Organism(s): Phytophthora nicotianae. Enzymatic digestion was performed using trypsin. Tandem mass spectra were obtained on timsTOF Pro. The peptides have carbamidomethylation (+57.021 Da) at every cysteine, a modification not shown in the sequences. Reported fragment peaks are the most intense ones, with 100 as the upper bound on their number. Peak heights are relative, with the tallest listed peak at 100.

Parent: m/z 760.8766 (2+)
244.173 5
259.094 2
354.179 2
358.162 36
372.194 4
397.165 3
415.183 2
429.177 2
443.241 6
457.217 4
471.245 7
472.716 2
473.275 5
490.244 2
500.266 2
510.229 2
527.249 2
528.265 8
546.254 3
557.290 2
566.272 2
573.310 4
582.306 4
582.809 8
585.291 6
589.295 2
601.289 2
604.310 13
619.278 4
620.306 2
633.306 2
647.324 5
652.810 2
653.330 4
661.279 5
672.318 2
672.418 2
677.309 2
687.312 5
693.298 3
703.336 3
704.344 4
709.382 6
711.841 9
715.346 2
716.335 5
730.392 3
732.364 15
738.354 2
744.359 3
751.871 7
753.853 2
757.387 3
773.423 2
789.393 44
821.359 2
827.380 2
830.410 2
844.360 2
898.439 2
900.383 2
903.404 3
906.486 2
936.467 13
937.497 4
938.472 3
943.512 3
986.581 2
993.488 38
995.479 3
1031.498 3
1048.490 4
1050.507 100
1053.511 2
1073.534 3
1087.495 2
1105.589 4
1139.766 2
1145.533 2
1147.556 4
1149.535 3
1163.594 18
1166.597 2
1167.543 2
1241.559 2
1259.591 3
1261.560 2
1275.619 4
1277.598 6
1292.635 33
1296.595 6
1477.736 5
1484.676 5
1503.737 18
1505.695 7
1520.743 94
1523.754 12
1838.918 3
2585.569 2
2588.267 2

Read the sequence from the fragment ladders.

Given a precursor m/z of 760.8766 and a charge of 2+, the neutral mass equals 1519.739 Da.

Series: y; read from: C-terminus; start: water plus a proton (19.018):
y 473.275: +454.257 = a gap that this step does not resolve
y 604.310: +131.035 = M
y 936.467: +332.157 = a gap that this step does not resolve
y 993.488: +57.021 = G
y 1050.507: +57.019 = G
y 1163.594: +113.087 = L/I
y 1292.635: +129.041 = E
From the end of the y ladder to the whole peptide (MH+): 228.11 = a gap that fits D + L/I, or E + V, or M + P (order open)

In the b series, reading runs from the N-terminus and begins at a proton (1.007):
b 358.162: +357.155 = a gap that this step does not resolve
b 471.245: +113.083 = L/I
b 528.265: +57.020 = G
b 585.291: +57.026 = G
b 732.364: +147.073 = F
b 789.393: +57.029 = G
b 1048.490: +259.097 = a gap that fits C(+57.02) + V, or M + Q (order open)
b 1149.535: +101.045 = T
b 1277.598: +128.063 = Q
What is left from the last b ion to MH+ less water: 225.14 = a gap that fits K + P (order open)

Across the two ladders, b 789.393 to the complement of y 604.310: 128.05 = Q

These steps get as far as [228.11]ELGGFGQMTQ[225.14], leaving the gaps open. Each L may be isoleucine.

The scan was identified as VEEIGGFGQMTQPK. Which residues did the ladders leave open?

The gap of 228.11 is VE, calculated 228.111.
The gap of 225.14 is PK, calculated 225.148.
Whole peptide: calculated 1519.734 Da, measured 1519.739.

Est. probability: 0.99
Assigned peaks:
1050.51  y10
1520.74  prec
789.39  b8
993.49  y9
358.16  b3
1292.64  y12
1163.59  y11
732.36  b7
936.47  y8
604.31  y5
528.27  b5
471.25  b4
751.87  prec-18^2
585.29  b6
1277.60  b12
473.28  y4
582.31  y11^2
1275.62  y12-17
1048.49  b10
1149.54  b11
1259.59  b12-18
259.09  int. EE
715.35  y6-17